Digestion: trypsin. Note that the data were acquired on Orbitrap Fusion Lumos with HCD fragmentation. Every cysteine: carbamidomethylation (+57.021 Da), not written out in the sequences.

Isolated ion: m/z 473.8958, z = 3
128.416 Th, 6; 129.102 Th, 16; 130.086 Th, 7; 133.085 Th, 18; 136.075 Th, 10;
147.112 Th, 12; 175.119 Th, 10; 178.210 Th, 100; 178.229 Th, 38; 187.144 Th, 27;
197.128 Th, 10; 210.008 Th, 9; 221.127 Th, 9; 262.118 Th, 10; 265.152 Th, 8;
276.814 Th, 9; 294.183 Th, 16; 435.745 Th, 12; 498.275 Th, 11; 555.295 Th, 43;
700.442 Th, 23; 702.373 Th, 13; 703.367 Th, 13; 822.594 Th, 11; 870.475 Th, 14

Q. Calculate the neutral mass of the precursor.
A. 1418.666 Da [(m/z − 1.00728) × 3].

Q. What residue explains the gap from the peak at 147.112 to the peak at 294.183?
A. Observed 147.071, residue mass 147.068, matched to phenylalanine (F).

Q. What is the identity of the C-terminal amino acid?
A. K, that is, lysine.

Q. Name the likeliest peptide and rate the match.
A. NTK(gg)EMFGGFFK (high)

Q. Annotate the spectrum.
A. 147.112 y1, 294.183 y2, 221.127 y3^2, 498.275 y4, 555.295 y5, 702.373 y6, 129.102 y1-18, 130.086 y1-17, 262.118 internal-FGG

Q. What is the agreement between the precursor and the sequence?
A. Against the calculated m/z of 473.8957, the error is +0.2 ppm.